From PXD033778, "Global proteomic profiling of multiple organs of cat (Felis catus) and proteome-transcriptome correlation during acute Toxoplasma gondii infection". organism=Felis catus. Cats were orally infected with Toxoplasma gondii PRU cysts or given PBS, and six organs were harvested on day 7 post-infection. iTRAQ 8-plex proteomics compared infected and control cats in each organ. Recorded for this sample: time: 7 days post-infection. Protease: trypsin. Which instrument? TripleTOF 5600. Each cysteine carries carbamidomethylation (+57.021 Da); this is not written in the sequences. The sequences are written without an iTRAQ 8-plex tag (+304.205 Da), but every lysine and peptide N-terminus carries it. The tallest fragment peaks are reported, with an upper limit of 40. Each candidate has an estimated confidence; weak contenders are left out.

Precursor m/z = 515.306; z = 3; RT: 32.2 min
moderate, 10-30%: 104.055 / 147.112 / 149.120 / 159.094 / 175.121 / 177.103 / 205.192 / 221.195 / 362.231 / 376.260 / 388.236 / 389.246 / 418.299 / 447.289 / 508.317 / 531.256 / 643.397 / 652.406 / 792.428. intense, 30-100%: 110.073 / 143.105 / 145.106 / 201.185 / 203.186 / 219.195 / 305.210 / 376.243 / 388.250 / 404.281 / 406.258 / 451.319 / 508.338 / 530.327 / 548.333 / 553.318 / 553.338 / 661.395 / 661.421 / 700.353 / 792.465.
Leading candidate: AATLMMLGK - firm
Modified residues: only the fixed ones; Bonds covered: 7 of 8; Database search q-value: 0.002; Precursor neutral mass: 1542.896 Da; Residues the ladder does not order: M6-L7
Peak identities:
| m/z | ion |
|---|---|
| 451.319 | y1 |
| 508.338 | y2 |
| 376.243 | b1 |
| 447.289 | b2 |
| 548.333 | b3 |
| 661.421 | b4 |
| 792.465 | b5 |
| 530.327 | b3-H2O |
| 643.397 | b4-H2O |
| 104.055 | Imm-M |